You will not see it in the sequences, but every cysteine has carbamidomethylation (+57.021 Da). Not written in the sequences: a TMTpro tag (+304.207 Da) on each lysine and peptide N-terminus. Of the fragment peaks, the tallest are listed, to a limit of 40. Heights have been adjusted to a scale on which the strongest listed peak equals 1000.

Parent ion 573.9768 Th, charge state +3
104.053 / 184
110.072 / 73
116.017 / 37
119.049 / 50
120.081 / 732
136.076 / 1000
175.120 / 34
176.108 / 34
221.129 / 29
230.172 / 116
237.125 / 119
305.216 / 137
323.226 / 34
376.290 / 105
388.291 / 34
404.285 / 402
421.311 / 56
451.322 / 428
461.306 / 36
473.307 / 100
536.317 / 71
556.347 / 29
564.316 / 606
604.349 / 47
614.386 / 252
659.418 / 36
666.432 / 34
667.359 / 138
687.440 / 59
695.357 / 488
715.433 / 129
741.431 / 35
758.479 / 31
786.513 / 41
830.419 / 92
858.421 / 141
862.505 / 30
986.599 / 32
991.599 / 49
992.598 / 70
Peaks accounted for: 451.322 [y(1)] | 614.386 [y(2)] | 715.433 [y(3)] | 862.505 [y(4)] | 404.285 [b(1)] | 564.316 [b(2)] | 695.357 [b(3)] | 858.421 [b(4)] | 376.290 [a(1)] | 536.317 [a(2)] | 667.359 [a(3)] | 104.053 [immonium M] | 120.081 [immonium F] | 136.076 [immonium Y] | 305.216 [intact tag]
Suggested sequence: VCMYFTYK (0.99)
Mods: only the fixed ones
Calculated mass: 1718.9021 Da
Precursor mass error: +3.7 ppm
Intensity explained: 79%
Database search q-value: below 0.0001
Source protein: Elongin-C (Eloc, P83940)
Position in protein: 73-80
Measured neutral mass: 1718.909 Da
Order taken from the database: none

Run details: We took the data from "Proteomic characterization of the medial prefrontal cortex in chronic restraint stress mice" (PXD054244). The sample originates from Mus musculus. Experimental condition: material: medial prefrontal cortex. Proteins were proteolysed with trypsin. Acquisition instrument: Orbitrap Fusion Lumos.